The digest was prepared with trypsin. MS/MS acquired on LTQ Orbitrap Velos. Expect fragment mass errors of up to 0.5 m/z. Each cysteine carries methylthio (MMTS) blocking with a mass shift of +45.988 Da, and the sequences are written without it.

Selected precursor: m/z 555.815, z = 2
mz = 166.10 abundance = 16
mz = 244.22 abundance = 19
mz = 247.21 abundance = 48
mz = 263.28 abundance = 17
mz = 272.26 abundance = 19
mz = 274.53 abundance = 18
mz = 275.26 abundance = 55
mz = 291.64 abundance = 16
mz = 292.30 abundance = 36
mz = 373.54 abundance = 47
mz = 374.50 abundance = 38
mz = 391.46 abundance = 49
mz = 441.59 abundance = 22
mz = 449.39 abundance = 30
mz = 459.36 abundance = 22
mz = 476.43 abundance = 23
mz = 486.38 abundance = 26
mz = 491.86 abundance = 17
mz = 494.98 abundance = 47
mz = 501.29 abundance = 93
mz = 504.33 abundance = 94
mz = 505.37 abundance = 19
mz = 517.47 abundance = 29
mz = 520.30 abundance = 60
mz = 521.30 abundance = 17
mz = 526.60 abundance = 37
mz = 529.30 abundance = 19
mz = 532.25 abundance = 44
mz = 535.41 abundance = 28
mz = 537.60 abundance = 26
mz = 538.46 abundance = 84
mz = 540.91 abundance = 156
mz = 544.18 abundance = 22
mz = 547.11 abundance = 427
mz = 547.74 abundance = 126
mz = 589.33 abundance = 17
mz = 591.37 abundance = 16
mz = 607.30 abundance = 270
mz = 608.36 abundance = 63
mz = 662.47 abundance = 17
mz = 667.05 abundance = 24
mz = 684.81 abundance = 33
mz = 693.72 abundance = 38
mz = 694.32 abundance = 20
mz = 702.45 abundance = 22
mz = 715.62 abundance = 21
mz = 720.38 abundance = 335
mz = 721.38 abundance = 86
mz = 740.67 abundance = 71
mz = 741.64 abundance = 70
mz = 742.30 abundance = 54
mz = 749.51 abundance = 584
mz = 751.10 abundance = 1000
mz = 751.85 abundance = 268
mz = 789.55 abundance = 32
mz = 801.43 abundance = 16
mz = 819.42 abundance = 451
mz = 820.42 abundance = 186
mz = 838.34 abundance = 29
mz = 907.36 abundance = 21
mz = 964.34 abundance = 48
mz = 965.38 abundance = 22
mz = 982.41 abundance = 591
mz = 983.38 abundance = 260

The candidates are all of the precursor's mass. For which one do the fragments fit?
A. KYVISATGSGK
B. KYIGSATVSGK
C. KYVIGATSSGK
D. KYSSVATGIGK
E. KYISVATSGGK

Answer: A
Ion matches (b and y): 15 for A, 10 for B, 13 for C, 7 for D and 10 for E.

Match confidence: 90%
Annotated peaks: y(6) = 520.30, y(7) = 607.30, y(8) = 720.38, y(9) = 819.42, y(10) = 982.41, b(2) = 292.30, b(4) = 504.33, b(5) = 591.37, b(9) = 907.36, y(7)-H2O = 589.33, y(8)-H2O = 702.45, y(9)-H2O = 801.43, b(2)-NH3 = 275.26, b(4)-H2O = 486.38, a(4) = 476.43, precursor-H2O++ = 547.11, precursor-NH3++ = 547.74, b(4) isotope = 505.37, y(6) isotope = 521.30, y(7) isotope = 608.36, y(8) isotope = 721.38, y(10) isotope = 983.38